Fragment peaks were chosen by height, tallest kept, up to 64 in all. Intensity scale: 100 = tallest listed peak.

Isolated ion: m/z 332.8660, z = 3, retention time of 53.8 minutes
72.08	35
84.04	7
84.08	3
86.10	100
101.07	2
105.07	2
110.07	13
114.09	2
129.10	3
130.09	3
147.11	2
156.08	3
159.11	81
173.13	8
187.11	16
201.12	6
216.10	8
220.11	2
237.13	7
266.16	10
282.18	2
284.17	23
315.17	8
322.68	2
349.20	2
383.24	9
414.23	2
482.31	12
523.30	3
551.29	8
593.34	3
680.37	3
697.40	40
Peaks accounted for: V immonium (72.08), Q-NH3 immonium (84.04), K-NH3 immonium (84.08), L/I immonium (86.10), Q immonium (101.07), H immonium (110.07), y1-H2O (129.10), y1-NH3 (130.09), y1 (147.11), int(SV-CO) (159.11), a2 (173.13), int(SV) (187.11), b2 (201.12), int(SQ) (216.10), int(VH) (237.13), y2-H2O (266.16), b3-H2O (282.18), y2 (284.17), int(VSQ) (315.17), y6(2+) (349.20), y3 (383.24), int(VSQV) (414.23), y4 (482.31), y5-NH3 (593.34), y6-NH3 (680.37), y6 (697.40)
Shortlist:
#1 LSVSQVVHK: very high
Modifications: none
Molecular formula: C44H77N13O13
Mass error: -0.2 ppm
Matched intensity: 95%
Bond coverage: 6 of 8
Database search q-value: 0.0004
Stretches of unproven order: L1-S2, S4-Q5

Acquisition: The protein sample was treated with trypsin for digestion. The mass spectrometer was Q Exactive Plus.